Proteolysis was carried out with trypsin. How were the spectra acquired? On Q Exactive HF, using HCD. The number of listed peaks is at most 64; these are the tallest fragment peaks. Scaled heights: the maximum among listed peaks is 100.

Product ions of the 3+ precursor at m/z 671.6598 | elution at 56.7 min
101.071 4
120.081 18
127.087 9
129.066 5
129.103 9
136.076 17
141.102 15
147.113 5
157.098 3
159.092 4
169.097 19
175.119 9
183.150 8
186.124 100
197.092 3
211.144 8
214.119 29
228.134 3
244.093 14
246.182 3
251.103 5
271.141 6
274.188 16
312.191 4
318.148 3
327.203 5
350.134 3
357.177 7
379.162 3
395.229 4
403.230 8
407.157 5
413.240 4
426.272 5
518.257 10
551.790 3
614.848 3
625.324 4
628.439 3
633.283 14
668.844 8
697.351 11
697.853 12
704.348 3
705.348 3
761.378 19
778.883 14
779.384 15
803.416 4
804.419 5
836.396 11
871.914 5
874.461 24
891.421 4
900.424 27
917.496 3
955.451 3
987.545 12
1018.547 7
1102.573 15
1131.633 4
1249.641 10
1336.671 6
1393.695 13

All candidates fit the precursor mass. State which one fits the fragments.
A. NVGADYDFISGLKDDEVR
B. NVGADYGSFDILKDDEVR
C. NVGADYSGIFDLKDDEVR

B, NVGADYGSFDILKDDEVR.

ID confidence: very high
Peak annotations:
175.119,y1
274.188,y2
403.230,y3
518.257,y4
633.283,y5
761.378,y6
874.461,y7
987.545,y8
1102.573,y9
551.790,y9++
1249.641,y10
625.324,y10++
1336.671,y11
668.844,y11++
1393.695,y12
697.351,y12++
778.883,y13++
836.396,y14++
871.914,y15++
900.424,y16++
214.119,b2
271.141,b3
891.421,y16-H2O++
197.092,b2-NH3
186.124,a2
101.071,internal GA-CO
129.066,internal GA
129.103,internal VG-CO
157.098,internal VG
228.134,internal VGA
244.093,internal GAD
350.134,internal ADY
407.157,internal GADY
120.081,F immonium
136.076,Y immonium
697.853,y12++ M+1
779.384,y13++ M+1